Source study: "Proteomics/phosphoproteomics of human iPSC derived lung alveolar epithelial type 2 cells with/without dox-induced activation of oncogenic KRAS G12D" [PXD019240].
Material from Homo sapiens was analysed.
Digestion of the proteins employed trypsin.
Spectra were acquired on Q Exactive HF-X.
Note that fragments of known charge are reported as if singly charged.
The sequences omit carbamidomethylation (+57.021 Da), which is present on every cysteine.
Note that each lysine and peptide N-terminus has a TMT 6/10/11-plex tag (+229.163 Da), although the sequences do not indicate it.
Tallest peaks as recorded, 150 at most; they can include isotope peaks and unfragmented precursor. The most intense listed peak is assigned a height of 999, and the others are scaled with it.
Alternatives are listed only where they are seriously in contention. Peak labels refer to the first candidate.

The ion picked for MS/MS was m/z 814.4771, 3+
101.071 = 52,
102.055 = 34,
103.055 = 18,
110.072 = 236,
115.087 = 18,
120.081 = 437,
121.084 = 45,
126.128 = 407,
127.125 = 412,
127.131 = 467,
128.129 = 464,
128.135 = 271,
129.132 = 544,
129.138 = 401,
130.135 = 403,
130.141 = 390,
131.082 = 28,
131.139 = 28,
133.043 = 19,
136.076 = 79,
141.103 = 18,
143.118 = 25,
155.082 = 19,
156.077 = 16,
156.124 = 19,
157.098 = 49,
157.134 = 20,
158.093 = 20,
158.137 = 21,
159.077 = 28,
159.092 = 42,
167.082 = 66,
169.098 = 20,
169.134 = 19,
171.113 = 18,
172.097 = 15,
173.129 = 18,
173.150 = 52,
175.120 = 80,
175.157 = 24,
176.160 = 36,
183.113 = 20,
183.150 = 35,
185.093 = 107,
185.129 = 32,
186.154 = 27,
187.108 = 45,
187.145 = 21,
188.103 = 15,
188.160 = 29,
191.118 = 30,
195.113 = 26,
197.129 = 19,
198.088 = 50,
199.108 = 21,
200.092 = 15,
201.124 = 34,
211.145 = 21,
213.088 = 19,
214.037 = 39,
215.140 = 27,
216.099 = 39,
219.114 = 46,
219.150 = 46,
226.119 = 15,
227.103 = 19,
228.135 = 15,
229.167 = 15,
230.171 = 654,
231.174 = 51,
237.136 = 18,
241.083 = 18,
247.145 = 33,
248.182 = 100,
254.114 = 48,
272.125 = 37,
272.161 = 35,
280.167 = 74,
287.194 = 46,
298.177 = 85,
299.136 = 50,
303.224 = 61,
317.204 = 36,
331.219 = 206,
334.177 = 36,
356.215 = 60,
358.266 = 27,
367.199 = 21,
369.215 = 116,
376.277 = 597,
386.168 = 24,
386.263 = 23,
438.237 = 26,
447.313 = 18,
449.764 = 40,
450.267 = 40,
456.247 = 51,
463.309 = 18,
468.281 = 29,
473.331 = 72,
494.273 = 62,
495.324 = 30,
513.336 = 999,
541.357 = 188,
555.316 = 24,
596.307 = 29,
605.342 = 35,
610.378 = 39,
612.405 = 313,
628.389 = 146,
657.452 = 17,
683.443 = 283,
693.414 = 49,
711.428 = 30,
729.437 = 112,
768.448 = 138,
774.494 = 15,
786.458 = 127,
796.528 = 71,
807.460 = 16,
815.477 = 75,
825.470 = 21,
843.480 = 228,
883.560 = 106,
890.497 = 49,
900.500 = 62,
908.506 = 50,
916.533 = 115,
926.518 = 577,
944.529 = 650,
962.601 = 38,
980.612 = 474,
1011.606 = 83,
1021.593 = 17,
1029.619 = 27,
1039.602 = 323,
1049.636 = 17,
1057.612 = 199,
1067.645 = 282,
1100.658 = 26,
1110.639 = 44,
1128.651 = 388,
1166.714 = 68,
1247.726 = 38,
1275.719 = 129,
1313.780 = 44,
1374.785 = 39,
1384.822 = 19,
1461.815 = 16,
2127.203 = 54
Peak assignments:
- y1, 376.277
- y2, 513.336
- y3, 612.405
- y4, 683.443
- y5, 796.528
- y6, 883.560
- y7, 980.612
- y8, 1067.645
- y9, 1166.714
- y10, 1313.780
- y11, 1384.822
- b1, 331.219
- b3, 541.357
- b4, 628.389
- b5, 729.437
- b6, 786.458
- b7, 843.480
- b8, 944.529
- b9, 1057.612
- b10, 1128.651
- b11, 1275.719
- b12, 1374.785
- b13, 1461.815
- y1-H2O, 358.266
- y2-H2O, 495.324
- y7-H2O, 962.601
- y8-H2O, 1049.636
- b4-H2O, 610.378
- b5-H2O, 711.428
- b6-H2O, 768.448
- b7-H2O, 825.470
- b8-H2O, 926.518
- b9-H2O, 1039.602
- b10-H2O, 1110.639
- a1, 303.224
- a8, 916.533
- a9, 1029.619
- a10, 1100.658
- a11, 1247.726
- internal TG-CO, 131.082
- internal AV-CO, 143.118
- internal SP-CO, 157.098
- internal LA-CO, 157.134
- internal TG, 159.077
- internal SP-H2O, 167.082
- internal VS-H2O, 169.098
- internal AV, 171.113
- internal LS-CO, 173.129
- internal LS-H2O, 183.113
- internal PL-CO, 183.150
- internal SP, 185.093
- internal LA, 185.129
- internal VS, 187.108
- internal TL-CO, 187.145
- internal AF-CO, 191.118
- internal TL-H2O, 197.129
- internal TGG-H2O, 198.088
- internal LS, 201.124
- internal PL, 211.145
- internal TL, 215.140
- internal TGG, 216.099
- internal AF, 219.114
- internal FV-CO, 219.150
- internal VH, 237.136
- internal FV, 247.145
- internal SPS-H2O, 254.114
- internal SPS, 272.125
- internal GTL, 272.161
- internal PLS-H2O, 280.167
- internal PLS, 298.177
- internal FVS, 334.177
- internal PSLA, 369.215
- internal PLSTG, 456.247
- internal PSLAV, 468.281
- internal PSLAVH, 605.342
- H immonium, 110.072
- F immonium, 120.081
- tag ion, 230.171
- reporter ion, 126.128
- reporter ion, 127.125
- reporter ion, 127.131
- reporter ion, 128.129
- reporter ion, 128.135
- reporter ion, 129.132
- reporter ion, 129.138
- reporter ion, 130.135
- reporter ion, 130.141
- reporter ion, 131.139
- F immonium 13C, 121.084
- tag ion 13C, 231.174
Peptide call: TPLSTGGTLAFVSPSLAVHK
ID confidence: secure, 99%
Lower-ranked matches: none in contention
Modifications: only the fixed ones
Elemental formula: C106[13C]8H187N25[15N]2O31
Precursor error: -0.0 ppm
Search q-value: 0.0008
From protein: Transcriptional repressor p66-alpha (GATAD2A, Q86YP4)
Protein's organism: Homo sapiens
Observed mass: 2440.409 Da
Stretches of unproven order: P2-L3